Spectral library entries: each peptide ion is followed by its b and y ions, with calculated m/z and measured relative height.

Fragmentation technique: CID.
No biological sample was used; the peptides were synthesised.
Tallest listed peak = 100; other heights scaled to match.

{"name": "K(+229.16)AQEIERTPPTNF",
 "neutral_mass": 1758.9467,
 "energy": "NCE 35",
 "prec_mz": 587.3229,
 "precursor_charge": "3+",
 "mz": [280.129,343.705,400.247,429.302,464.769,478.230,481.241,537.783,542.819,557.361,575.282,593.343,602.304,641.869,666.333,676.330,686.403,690.396,740.920,797.941,799.488,961.474],
 "relInt": [4,8,16,8,16,4,8,28,72,28,100,68,4,12,16,32,12,8,28,80,36,4],
 "label": ["y2","b4^2+","b5^2+","b2","b6^2+","y4","y8^2+","y9^2+","b7^2+","b3","y5","b8^2+","y10^2+","b9^2+","y11^2+","y6","b4","b10^2+","b11^2+","b12^2+","b5","y8"]}

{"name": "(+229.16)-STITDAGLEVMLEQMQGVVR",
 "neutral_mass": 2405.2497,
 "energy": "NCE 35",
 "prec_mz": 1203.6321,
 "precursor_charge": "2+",
 "mz": [418.250,430.277,531.334,558.336,632.382,689.376,747.409,817.435,818.446,875.467,946.477,988.551,1059.562,1117.594,1190.602,1216.662,1289.670,1347.703,1418.713,1460.787,1531.797,1588.819,1589.829,1659.856,1717.888,1774.883,1848.928,1875.930,1976.987,1989.014],
 "relInt": [10,2,14,3,10,6,100,24,27,23,20,24,21,38,16,18,34,15,26,10,12,36,36,91,4,15,3,20,2,4],
 "label": ["b2","y4","b3","y5","b4","y6","b5","y7","b6","b7","y8","b8","y9","b9","y10","b10","y11","b11","y12","b12","y13","y14","b13","y15","b14","y16","b15","y17","b16","y18"]}

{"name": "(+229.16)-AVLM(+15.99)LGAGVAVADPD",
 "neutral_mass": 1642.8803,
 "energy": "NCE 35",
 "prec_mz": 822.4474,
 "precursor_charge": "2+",
 "mz": [231.098,301.207,346.124,400.276,417.162,513.360,516.230,587.267,660.395,686.336,743.357,773.479,830.501,871.416,901.538,958.559,984.500,1057.628,1128.665,1131.535,1227.733,1244.619,1298.770,1343.688,1413.797],
 "relInt": [9,12,21,15,9,15,15,35,18,18,47,50,6,12,18,15,12,68,32,6,38,6,50,6,100],
 "label": ["y2","b1","y3","b2","y4","b3","y5","y6","b4","y7","y8","b5","b6","y10","b7","b8","y11","b9","b10","y12","b11","y13","b12","y14","b13"]}

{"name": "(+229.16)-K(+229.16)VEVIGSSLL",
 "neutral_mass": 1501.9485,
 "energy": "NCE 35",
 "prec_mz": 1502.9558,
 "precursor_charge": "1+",
 "mz": [587.428,686.497,815.539,914.608,1027.692,1084.713,1171.745,1258.777,1371.861],
 "relInt": [34,24,78,84,100,29,30,44,63],
 "label": ["b1","b2","b3","b4","b5","b6","b7","b8","b9"]}

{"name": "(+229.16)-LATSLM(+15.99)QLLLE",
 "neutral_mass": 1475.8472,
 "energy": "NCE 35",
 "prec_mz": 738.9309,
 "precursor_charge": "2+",
 "mz": [261.145,343.254,374.229,414.291,487.313,515.339,602.371,615.371,862.491,990.549,1103.633,1134.608,1216.717],
 "relInt": [42,25,17,17,17,8,8,25,17,17,50,8,100],
 "label": ["y2","b1","y3","b2","y4","b3","b4","y5","b6","b7","b8","y10","b9"]}

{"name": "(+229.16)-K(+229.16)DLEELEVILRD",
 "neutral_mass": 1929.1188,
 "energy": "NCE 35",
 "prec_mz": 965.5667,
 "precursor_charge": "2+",
 "mz": [403.230,516.314,558.301,587.428,593.858,614.843,615.382,658.379,672.356,702.455,707.913,744.425,764.455,815.539,820.997,857.509,899.048,944.582,986.552,1073.624,1115.594,1186.708,1228.678,1315.751,1343.705,1414.819,1527.903,1640.988],
 "relInt": [3,4,1,18,16,3,28,88,2,75,60,7,34,11,16,32,100,34,23,30,7,9,75,37,22,15,8,6],
 "label": ["y3","y4","y9^2+","b1","b6^2+","y10^2+","y5","b7^2+","y11^2+","b2","b8^2+","y6","b9^2+","b3","b10^2+","y7","b11^2+","b4","y8","b5","y9","b6","y10","b7","y11","b8","b9","b10"]}

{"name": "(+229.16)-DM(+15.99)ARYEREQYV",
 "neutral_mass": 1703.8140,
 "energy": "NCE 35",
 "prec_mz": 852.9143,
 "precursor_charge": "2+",
 "mz": [345.197,563.270,584.293,607.302,648.814,680.819,694.352,712.843,719.371,794.375,823.394,986.458,1011.477,1213.596,1296.620,1360.631],
 "relInt": [8,3,3,3,100,76,19,3,2,13,32,5,9,1,6,3],
 "label": ["b1","b3","b7^2+","y9^2+","b8^2+","y10^2+","y5","b9^2+","b4","b10^2+","y6","y7","b6","y9","b8","y10"]}